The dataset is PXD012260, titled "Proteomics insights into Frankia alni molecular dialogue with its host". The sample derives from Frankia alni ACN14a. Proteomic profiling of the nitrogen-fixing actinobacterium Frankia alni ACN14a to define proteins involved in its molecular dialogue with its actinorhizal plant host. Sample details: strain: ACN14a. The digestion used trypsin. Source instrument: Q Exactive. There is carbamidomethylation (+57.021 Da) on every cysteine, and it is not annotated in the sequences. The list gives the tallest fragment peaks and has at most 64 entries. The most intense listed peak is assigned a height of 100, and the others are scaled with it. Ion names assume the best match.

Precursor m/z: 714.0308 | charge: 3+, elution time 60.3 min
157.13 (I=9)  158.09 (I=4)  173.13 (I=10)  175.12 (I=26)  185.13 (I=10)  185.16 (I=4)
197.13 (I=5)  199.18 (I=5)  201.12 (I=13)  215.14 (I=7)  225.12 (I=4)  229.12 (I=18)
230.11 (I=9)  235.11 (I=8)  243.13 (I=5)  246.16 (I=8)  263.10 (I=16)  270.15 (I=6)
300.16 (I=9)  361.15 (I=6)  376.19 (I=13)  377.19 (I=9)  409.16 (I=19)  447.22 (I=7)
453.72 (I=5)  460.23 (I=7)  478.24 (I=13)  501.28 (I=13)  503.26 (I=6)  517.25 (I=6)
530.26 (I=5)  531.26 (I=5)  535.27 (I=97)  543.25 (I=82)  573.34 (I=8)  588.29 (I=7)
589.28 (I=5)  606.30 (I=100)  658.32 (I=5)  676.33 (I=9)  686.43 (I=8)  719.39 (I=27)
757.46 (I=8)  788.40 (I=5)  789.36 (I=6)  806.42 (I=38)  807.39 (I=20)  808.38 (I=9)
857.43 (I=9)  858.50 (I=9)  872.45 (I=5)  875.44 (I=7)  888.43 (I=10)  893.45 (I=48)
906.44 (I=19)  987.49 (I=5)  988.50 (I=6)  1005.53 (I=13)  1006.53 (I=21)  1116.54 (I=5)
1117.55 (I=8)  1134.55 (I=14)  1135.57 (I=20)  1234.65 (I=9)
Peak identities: 175.12 -> y1 +R, 246.16 -> y2 +A, 377.19 -> y3 +M, 478.24 -> y4 +T, 535.27 -> y5 +G, 606.30 -> y6 +A, 719.39 -> y7 +L, 806.42 -> y8 +S, 893.45 -> y9 +S, 1006.53 -> y10 +L, 1135.57 -> y11 +E, 1234.65 -> y12 +V, 263.10 -> b2 +FD, 376.19 -> b3 +L, 447.22 -> b4 +A, 676.33 -> b6 +TQ, 906.44 -> b8 +MV, 1134.55 -> b10 +VE, 158.09 -> y1-NH3, 517.25 -> y5-H2O, 588.29 -> y6-H2O, 589.28 -> y6-NH3, 788.40 -> y8-H2O, 875.44 -> y9-H2O, 530.26 -> b5-H2O, 658.32 -> b6-H2O, 789.36 -> b7-H2O, 888.43 -> b8-H2O, 987.49 -> b9-H2O, 1116.54 -> b10-H2O, 235.11 -> a2, 157.13 -> int. LA-CO, 173.13 -> int. LS-CO, 185.13 -> int. LA, 201.12 -> int. LS, 215.14 -> int. EL-CO, 225.12 -> int. EL-H2O, 229.12 -> int. DL, 230.11 -> int. TQ, 243.13 -> int. EL, 300.16 -> int. DLA, 361.15 -> int. TQM, 460.23 -> int. TQMV
Likeliest peptide: FDLATQMVVELSSLAGTMAR (prob. 0.99)
PTMs: none | Formula: C92H154N24O30S2 | Calculated monoisotopic mass: 2139.0704 Da | Intensity explained: 73% | Order taken from the database: F1-D2, T5-Q6, M7-V8